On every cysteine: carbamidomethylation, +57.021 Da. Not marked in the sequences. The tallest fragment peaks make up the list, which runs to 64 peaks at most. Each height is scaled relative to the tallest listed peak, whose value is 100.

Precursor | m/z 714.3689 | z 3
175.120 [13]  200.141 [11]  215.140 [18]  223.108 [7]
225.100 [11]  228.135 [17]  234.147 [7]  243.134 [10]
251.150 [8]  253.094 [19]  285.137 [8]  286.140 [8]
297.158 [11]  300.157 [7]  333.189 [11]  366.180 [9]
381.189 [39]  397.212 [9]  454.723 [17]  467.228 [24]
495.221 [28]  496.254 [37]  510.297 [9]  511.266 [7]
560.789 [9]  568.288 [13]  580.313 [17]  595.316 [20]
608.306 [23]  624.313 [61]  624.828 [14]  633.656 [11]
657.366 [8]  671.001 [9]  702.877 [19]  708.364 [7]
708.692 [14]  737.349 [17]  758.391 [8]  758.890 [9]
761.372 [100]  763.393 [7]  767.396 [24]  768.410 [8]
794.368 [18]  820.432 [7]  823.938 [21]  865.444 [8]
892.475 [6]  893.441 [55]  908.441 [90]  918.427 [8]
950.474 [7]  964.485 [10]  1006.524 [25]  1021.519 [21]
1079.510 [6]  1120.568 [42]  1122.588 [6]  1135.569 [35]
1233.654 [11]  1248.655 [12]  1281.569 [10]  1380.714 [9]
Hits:
1) LEDHLEGVINIFHQYSAR [confident]
Elemental formula: C96H145N27O29 | Monoisotopic mass: 2140.0702 Da | Mass error: +6.9 ppm | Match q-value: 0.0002 | Protein match: Protein S100 (S100A12, F6Z230) | Protein positions: 4-21 | Observed mass: 2140.085 Da | Order taken from the database: L1-E2, S16-A17
Matched peaks: {"175.120": "y1", "200.141": "internal IN-CO", "215.140": "a2", "225.100": "internal DH-CO", "228.135": "internal IN", "243.134": "b2", "251.150": "internal HL", "253.094": "internal DH", "285.137": "internal FH", "286.140": "internal EGV", "300.157": "internal LEG", "333.189": "y3", "366.180": "internal DHL", "381.189": "y6^2", "454.723": "y7^2", "467.228": "a4", "495.221": "b4", "496.254": "y4", "511.266": "y8^2", "560.789": "b10^2", "568.288": "y9^2", "580.313": "a5", "595.316": "y15^3", "608.306": "b5", "624.313": "y5", "624.828": "y10^2", "633.656": "y16^3", "702.877": "y12^2", "708.364": "p-H2O^3", "708.692": "p-NH3^3", "737.349": "b6", "758.391": "y13-H2O^2", "758.890": "y13-NH3^2", "761.372": "y6", "767.396": "y13^2", "794.368": "b7", "823.938": "y14^2", "865.444": "a8", "892.475": "y15^2", "893.441": "b8", "908.441": "y7", "1006.524": "b9", "1021.519": "y8", "1120.568": "b10", "1135.569": "y9", "1233.654": "b11", "1248.655": "y10", "1380.714": "b12"}
Likely also present: YSTTPAQLDSDGSYFLYSK/3 at m/z 715.00, with y2 234.147, y3 397.212, y4 510.297, y5 657.366, y6 820.432, y8 964.485, y9 1079.510, y11 1281.569

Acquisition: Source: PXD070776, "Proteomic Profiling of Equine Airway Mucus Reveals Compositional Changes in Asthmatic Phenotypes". The biological source of the sample is Equus caballus. Sample details: material: airway mucus from bronchoalveolar lavage fluid; extract: Alcian Blue precipitated mucus pellet, FASP tryptic digest. Proteins were digested with trypsin. Precursors were fragmented using HCD; instrument: Q Exactive HF.